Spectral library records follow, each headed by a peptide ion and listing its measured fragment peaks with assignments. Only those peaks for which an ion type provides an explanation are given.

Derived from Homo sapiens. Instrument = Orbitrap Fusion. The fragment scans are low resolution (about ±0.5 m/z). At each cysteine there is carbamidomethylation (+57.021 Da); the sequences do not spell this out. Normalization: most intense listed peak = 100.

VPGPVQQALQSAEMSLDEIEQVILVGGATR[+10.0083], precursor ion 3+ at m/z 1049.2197
185.20: 9% y1;
286.18: 9% y2;
357.13: 8% y3;
414.23: 17% y4;
471.23: 100% y5;
472.19: 19% y5 13C;
553.29: 10% y6-17 or b11(2+);
570.32: 39% y6;
571.30: 13% y6 13C;
683.39: 33% y7;
684.33: 16% y7 13C;
753.56: 15% b15-18(2+);
762.56: 12% b15(2+);
777.31: 14% b8;
796.48: 40% y8;
797.44: 16% y8 13C;
877.50: 7% y9-18;
890.49: 22% b9;
891.44: 15% b9 13C;
895.48: 25% y9;
896.52: 9% y9 13C;
1006.57: 10% y10-17;
1018.46: 26% b10;
1023.55: 24% y10;
1024.52: 15% y10 13C;
1105.49: 7% b11;
1152.58: 32% y11;
1175.74: 11% b22(2+);
1176.61: 27% b12;
1177.58: 21% b12 13C;
1265.61: 11% y12;
1305.51: 15% b13;
1394.71: 9% y13;
1436.66: 9% b14;
1437.69: 13% y27-18(2+);
1509.68: 14% y14;
1510.71: 15% y14 13C
Match confidence: very strong

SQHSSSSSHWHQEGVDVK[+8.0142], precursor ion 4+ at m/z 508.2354
159.08: 16% imm W;
185.16: 12% y3(2+);
199.08: 10% b2-17;
216.08: 18% b2;
236.21: 16% y2-18;
254.21: 100% y2;
335.16: 14% b3-18;
351.16: 12% b7(2+) or y3-18;
353.13: 18% b3;
369.26: 24% y3;
468.20: 11% y4;
525.40: 23% y5;
625.03: 12% b11(2+);
654.37: 13% y6;
665.39: 12% y11(2+);
765.34: 12% y7-17;
1105.55: 10% y9
Match confidence: very strong

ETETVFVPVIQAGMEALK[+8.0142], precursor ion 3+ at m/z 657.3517
231.08: 24% b2;
268.16: 28% y2;
332.12: 15% a3;
339.19: 22% y3;
342.06: 17% b3-18;
443.14: 44% b4-18;
468.23: 24% y4;
560.23: 27% b5;
583.01: 38% y11(2+);
689.26: 47% b6-18;
690.22: 14% b6-18 13C;
707.26: 26% b6;
727.33: 100% y7;
728.31: 34% y7 13C;
788.36: 31% b7-18;
789.39: 20% b7-18 13C;
806.32: 19% b7;
837.37: 21% y8-18;
838.40: 66% y8-17;
839.42: 22% y8-17 13C;
855.39: 58% y8;
856.38: 25% y8 13C;
968.49: 81% y9;
969.49: 45% y9 13C;
1067.53: 22% y10;
1068.57: 14% y10 13C;
1164.59: 53% y11;
1165.58: 30% y11 13C
Match confidence: very strong

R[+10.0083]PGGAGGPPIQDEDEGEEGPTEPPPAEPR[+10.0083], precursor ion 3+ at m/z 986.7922
282.18: 28% y2;
338.71: 17% y6(2+);
387.33: 26% y7(2+);
482.22: 7% y4;
563.30: 11% b7;
579.34: 16% y5;
676.35: 15% y6;
677.37: 5% y6 13C;
772.40: 10% b16(2+);
773.40: 100% y7;
774.41: 31% y7 13C;
842.46: 7% a10;
870.42: 14% b10;
871.42: 5% b10 13C;
901.50: 5% b18(2+);
902.38: 8% y8;
969.46: 11% b20-18(2+);
978.37: 5% b20(2+);
998.53: 11% b11;
999.43: 6% b11 13C;
1100.49: 17% y10;
1113.50: 9% b12;
1157.52: 17% y11;
1158.49: 10% y11 13C;
1242.53: 5% b13;
1286.58: 9% y12;
1357.61: 8% b14;
1358.58: 6% b14 13C;
1486.57: 5% b15
Match confidence: very strong